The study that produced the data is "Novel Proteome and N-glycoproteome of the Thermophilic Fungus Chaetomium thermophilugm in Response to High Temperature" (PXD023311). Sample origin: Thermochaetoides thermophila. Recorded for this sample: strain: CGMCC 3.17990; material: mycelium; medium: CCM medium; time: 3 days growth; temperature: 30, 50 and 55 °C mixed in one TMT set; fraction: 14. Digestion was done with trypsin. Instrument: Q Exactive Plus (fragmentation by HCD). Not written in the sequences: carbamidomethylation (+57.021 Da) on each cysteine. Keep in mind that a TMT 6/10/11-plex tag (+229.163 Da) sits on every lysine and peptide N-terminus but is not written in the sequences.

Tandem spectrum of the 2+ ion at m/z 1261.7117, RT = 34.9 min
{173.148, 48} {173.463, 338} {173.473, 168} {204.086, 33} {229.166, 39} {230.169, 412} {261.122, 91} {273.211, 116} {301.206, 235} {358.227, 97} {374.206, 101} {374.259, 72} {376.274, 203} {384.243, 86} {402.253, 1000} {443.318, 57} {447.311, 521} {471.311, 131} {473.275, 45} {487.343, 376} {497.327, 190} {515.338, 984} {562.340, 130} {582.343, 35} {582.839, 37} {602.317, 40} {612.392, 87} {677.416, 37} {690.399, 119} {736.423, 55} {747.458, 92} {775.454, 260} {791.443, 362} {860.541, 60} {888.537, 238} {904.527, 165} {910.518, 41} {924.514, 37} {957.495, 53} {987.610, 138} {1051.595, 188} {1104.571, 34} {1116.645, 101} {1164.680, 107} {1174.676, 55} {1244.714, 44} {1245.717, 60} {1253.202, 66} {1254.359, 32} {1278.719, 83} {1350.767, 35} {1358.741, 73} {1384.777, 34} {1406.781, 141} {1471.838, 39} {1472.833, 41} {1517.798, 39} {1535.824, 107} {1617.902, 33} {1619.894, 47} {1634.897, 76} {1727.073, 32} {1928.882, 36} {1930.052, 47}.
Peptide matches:
* ATIPYIVEGANLFITQDAK - 99%
Theoretical neutral mass: 2521.4198 Da; Precursor mass error: -4.3 ppm; Intensity explained: 82%; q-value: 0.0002; Stretches of unproven order: G9-A10
Assigned peaks: 376.274 y1; 447.311 y2; 562.340 y3; 690.399 y4; 791.443 y5; 904.527 y6; 1051.595 y7; 1164.680 y8; 1278.719 y9; 1406.781 y11; 1535.824 y12; 1634.897 y13; 301.206 b1; 402.253 b2; 515.338 b3; 612.392 b4; 775.454 b5; 888.537 b6; 987.610 b7; 1116.645 b8; 1244.714 b10; 1358.741 b11; 1471.838 b12; 1517.798 y12-H2O; 384.243 b2-H2O; 497.327 b3-H2O; 273.211 a1; 374.259 a2; 487.343 a3; 747.458 a5; 860.541 a6; 1253.202 prec-NH3(2+); 261.122 internal PY; 374.206 internal IPY; 473.275 internal PYIV; 602.317 internal PYIVE; 230.169 tag ion; 1245.717 b10+i; 1472.833 b12+i